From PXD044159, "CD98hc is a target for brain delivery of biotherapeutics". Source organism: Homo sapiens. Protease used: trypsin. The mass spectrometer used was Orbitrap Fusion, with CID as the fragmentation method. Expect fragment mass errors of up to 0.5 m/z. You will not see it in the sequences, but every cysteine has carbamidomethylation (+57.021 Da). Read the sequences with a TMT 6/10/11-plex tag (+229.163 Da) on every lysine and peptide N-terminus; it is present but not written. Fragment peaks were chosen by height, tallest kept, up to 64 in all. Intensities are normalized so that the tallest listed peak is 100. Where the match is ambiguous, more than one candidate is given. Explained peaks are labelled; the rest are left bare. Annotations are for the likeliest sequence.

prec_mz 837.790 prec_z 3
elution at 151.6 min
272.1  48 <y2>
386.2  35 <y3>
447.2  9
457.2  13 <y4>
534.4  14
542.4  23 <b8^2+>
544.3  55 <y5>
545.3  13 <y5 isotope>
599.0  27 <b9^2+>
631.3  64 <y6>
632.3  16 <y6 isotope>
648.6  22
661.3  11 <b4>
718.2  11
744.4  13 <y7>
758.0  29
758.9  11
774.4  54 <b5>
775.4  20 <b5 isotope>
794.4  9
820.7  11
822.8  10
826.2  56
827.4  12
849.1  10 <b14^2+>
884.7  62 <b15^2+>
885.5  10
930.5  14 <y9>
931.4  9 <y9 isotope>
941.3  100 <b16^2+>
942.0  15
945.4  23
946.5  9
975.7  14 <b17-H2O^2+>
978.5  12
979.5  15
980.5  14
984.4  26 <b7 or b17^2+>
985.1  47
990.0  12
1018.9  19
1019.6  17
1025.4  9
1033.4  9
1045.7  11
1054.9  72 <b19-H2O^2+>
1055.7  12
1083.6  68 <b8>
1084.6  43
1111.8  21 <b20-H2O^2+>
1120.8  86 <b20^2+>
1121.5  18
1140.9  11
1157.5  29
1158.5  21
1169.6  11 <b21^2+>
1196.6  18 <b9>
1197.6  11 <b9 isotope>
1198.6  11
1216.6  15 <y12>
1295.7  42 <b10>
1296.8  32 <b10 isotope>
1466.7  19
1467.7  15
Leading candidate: NTSEIPLVLVGTQDAISSANPR (very high)
Mods: only the fixed ones; Cleavages seen: 14 of 21; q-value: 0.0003; Residues whose order the peaks leave open: N1-E4, P6-V8, G11-Q13